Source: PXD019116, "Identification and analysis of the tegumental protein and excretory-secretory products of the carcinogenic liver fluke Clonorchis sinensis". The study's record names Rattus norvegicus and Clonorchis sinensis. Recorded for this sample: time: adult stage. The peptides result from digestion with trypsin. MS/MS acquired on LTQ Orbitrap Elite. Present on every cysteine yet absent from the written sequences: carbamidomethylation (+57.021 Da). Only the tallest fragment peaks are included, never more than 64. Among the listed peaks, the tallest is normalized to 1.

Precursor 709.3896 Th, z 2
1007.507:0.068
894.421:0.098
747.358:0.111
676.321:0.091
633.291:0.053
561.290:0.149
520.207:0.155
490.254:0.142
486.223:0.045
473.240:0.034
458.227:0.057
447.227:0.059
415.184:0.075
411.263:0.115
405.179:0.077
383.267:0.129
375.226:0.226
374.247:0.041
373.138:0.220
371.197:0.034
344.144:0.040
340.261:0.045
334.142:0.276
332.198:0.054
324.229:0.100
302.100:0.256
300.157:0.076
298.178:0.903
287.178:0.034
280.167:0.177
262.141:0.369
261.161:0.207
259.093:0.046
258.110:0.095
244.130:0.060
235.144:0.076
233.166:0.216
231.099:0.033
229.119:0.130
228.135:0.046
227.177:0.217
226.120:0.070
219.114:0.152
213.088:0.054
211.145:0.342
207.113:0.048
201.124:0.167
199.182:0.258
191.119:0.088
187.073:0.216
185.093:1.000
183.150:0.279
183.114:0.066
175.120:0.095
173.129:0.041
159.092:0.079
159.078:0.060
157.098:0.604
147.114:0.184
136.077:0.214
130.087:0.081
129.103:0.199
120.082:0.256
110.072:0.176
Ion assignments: 147.11 y1 | 262.14 y2 | 375.23 y3 | 490.25 y4 | 561.29 y5 | 676.32 y6 | 747.36 y7 | 894.42 y8 | 1007.51 y9 | 185.09 b2 | 298.18 b3 | 411.26 b4 | 129.10 y1-H2O | 130.09 y1-NH3 | 244.13 y2-H2O | 280.17 b3-H2O | 157.10 a2 | 383.27 a4 | 159.08 internal-AD-CO | 183.15 internal-PL-CO | 187.07 internal-AD | 191.12 internal-FA-CO | 199.18 internal-LI-CO | 201.12 internal-DL-CO | 211.15 internal-PL | 219.11 internal-FA | 227.18 internal-LI | 229.12 internal-DL | 233.17 internal-IF-CO | 258.11 internal-ADA | 261.16 internal-IF | 300.16 internal-ADL | 302.10 internal-DAD | 324.23 internal-PLI | 332.20 internal-IFA | 334.14 internal-FAD | 340.26 internal-LII | 373.14 internal-ADAD | 374.25 internal-IIF | 405.18 internal-FADA | 415.18 internal-DADL | 447.23 internal-IFAD | 120.08 imm. F
Proposed peptide: SPLIIFADADLDK (prob. 0.99)
Calculated monoisotopic mass: 1416.7500 Da | Error: +10.3 ppm | Intensity explained: 85% | Bonds covered: 11 of 12 | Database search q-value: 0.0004 | Observed mass: 1416.765 Da | Order not shown by the fragments: S1-P2